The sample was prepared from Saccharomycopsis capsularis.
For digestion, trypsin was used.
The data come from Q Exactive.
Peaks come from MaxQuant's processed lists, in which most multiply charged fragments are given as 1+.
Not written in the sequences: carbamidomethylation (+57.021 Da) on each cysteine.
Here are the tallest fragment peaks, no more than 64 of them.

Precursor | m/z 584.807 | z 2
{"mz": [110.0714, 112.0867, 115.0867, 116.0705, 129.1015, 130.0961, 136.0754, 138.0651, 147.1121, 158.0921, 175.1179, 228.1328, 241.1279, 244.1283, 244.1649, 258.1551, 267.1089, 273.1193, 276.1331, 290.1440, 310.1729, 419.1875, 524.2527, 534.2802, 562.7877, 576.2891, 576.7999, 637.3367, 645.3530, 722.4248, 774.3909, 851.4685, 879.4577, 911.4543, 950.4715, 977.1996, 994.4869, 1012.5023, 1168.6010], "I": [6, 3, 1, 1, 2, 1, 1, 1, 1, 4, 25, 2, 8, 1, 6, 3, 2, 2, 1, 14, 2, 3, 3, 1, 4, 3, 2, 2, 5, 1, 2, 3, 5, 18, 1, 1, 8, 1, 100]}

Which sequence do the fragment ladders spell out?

The precursor m/z of 584.807 at charge 2+ translates to a neutral mass of 1167.599 Da.

Series: y; read from: C-terminus; start: water plus a proton (19.018):
y1 175.1179: +156.1001 = R
y2 290.1440: +115.0261 = D
y3 419.1875: +129.0435 = E
y5 645.3530: +226.1655 = possibly L/I + L/I
y6 774.3909: +129.0379 = possibly E
y7 911.4543: +137.0634 = H
What is left from the last y ion to MH+: 257.15 = tentatively E + K, or R + T, order unknown

b ladder from the N-terminus, baseline proton = 1.007:
b2 258.1551: +257.1478 = tentatively E + K, or R + T, order unknown
b4 524.2527: +266.0976 = tentatively E + H, order unknown
b5 637.3367: +113.0840 = L/I
b7 879.4577: +242.1210 = tentatively E + L/I, or K + N, or N + Q, order unknown
b8 994.4869: +115.0292 = D
MH+ less water exceeds the last b ion by 156.11, corresponding to R

Between the cleavages of b 637.3367 and y 419.1875, by the precursor mass: 113.09 = L/I

These steps get as far as {257.1478}H{129.0379}LLEDR, leaving the gaps open. Mass does not tell L from I, so L stands for either.

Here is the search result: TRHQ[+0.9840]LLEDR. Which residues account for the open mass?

257.1478 Da is TR, whose residues add up to 257.149.
129.0379 Da is Q[+0.9840], whose residues add up to 129.043.
Whole peptide: calculated 1167.600 Da, measured 1167.599.

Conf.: 99%
Annotation:
* 110.0714 = imm(H)
* 112.0867 = imm(R-NH3)
* 158.0921 = y1-NH3
* 175.1179 = y1
* 241.1279 = b2-NH3
* 258.1551 = b2
* 267.1089 = internal HQ[+0.9840]
* 273.1193 = y2-NH3
* 290.1440 = y2
* 419.1875 = y3
* 524.2527 = b4
* 534.2802 = y8(2+)
* 576.2891 = parent-NH3(2+)
* 637.3367 = b5
* 645.3530 = y5
* 774.3909 = y6
* 851.4685 = a7
* 879.4577 = b7
* 911.4543 = y7
* 994.4869 = b8
* 1168.6010 = parent